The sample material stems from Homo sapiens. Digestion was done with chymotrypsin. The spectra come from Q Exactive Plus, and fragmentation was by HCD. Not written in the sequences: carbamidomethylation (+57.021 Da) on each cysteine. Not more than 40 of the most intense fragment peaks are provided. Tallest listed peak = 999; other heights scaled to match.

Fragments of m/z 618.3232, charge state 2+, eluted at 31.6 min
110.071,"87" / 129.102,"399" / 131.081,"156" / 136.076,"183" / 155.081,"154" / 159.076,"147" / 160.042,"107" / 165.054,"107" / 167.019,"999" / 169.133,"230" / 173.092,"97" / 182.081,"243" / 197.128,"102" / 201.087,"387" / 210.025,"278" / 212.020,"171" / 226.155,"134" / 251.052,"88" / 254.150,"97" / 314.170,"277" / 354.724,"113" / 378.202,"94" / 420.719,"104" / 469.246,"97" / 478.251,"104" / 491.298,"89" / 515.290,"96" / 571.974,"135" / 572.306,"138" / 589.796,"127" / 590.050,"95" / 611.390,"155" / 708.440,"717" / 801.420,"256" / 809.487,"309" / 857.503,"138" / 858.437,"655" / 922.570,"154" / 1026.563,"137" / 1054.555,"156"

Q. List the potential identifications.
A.
1) SATVRASQGPVY, secure

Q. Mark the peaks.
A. 182.081 y1 | 378.202 y3 | 159.076 b2 | 515.290 b5 | 801.420 b8 | 858.437 b9 | 478.251 b10^2 | 1054.555 b11 | 420.719 b9-H2O^2 | 469.246 b10-H2O^2 | 131.081 a2 | 1026.563 a11 | 254.150 int(GPV) | 136.076 imm Y